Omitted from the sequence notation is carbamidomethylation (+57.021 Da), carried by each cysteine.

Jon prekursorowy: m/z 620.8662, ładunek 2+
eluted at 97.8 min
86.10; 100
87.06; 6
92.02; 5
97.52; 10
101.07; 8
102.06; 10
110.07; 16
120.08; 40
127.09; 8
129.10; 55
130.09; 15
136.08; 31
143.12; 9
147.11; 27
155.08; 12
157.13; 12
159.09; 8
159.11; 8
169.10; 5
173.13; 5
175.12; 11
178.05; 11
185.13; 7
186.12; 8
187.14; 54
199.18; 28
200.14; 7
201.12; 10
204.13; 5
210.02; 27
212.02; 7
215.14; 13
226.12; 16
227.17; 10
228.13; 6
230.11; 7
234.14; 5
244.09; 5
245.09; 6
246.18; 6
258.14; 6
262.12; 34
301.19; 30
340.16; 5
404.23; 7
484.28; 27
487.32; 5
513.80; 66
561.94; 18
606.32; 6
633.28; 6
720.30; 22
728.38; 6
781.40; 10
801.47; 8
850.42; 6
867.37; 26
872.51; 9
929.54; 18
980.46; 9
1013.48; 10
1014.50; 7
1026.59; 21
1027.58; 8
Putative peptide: TLPGANSLLQVK (prob. 99%)
PTMs: none
Formula: C55H97N15O17
Cleavages seen: 7 of 11
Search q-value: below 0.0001
Neutral mass: 1239.718 Da
Stretches of unproven order: T1-L2, N6-L8, L9-Q10
Matched peaks:
| m/z | ion |
|---|---|
| 86.10 | L/I immonium |
| 87.06 | N immonium |
| 101.07 | Q immonium |
| 129.10 | y1-H2O |
| 130.09 | y1-NH3 |
| 147.11 | y1 |
| 187.14 | a2 |
| 215.14 | b2 |
| 226.12 | int(PGA) |
| 246.18 | y2 |
| 340.16 | int(PGAN) |
| 487.32 | y4 |
| 513.80 | y10++ |
| 801.47 | y7 |
| 872.51 | y8 |
| 929.54 | y9 |
| 1026.59 | y10 |
Likely co-fragmented peptide: FNIFSGCPSGR (2+, m/z 621.29): y1 175.12, b2 262.12, y6 633.28, y7 720.30, y8 867.37, y9 980.46

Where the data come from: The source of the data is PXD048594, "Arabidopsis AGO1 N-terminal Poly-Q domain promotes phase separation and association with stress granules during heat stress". The biological material was derived from Arabidopsis thaliana. Experimental condition: material: seedlings, GFP immunoprecipitate. Cleaved with trypsin. The instrument was Q Exactive Plus.